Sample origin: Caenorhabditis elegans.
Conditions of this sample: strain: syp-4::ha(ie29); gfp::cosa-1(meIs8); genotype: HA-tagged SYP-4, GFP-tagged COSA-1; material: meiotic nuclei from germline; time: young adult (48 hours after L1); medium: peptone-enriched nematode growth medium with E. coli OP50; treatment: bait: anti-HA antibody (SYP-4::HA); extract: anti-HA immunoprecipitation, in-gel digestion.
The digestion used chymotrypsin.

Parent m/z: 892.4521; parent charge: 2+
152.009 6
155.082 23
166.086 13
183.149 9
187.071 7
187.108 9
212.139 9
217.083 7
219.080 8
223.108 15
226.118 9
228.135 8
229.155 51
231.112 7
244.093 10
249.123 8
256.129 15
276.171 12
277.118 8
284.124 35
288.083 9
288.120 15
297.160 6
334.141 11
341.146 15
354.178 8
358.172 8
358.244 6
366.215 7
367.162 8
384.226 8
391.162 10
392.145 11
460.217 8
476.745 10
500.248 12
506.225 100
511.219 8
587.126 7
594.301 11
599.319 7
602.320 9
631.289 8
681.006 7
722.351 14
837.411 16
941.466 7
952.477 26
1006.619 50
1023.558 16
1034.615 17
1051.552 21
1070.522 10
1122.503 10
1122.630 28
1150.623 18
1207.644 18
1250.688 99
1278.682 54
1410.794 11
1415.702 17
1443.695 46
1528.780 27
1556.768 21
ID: EDVRVPAANVVGAPGEGF (confidence 99%)
PTMs: none; Elemental formula: C78H122N22O26; Calculated mass: 1782.8901 Da; Error: -0.2 ppm; Matched intensity: 51%; Backbone bonds with an ion: 9 of 17; Protein: Medium-chain specific acyl-CoA dehydrogenase, mitochondrial (acdh-7, Q22781); Organism: Caenorhabditis elegans; Order taken from the database: E1-R4, P6-N9, P14-E16
Fragment ions: 506.23: y5, 1250.69: a13, 1278.68: b13, 284.12: internal PGE, 1122.63: a11, 952.48: b9, 1051.55: b10, 1150.62: b11, 1207.64: b12, 1023.56: a10, 223.11: y2, 341.15: internal PGEG, 166.09: y1, 500.25: b4, 334.14: y3-H2O, 244.09: internal GEG, 391.16: y4-H2O, 476.75: b9^2+, 1070.52: y12-H2O, 226.12: internal GAP, 354.18: internal PAAN, 384.23: internal ANVV, 228.14: internal VGA, 599.32: b5, 217.08: a2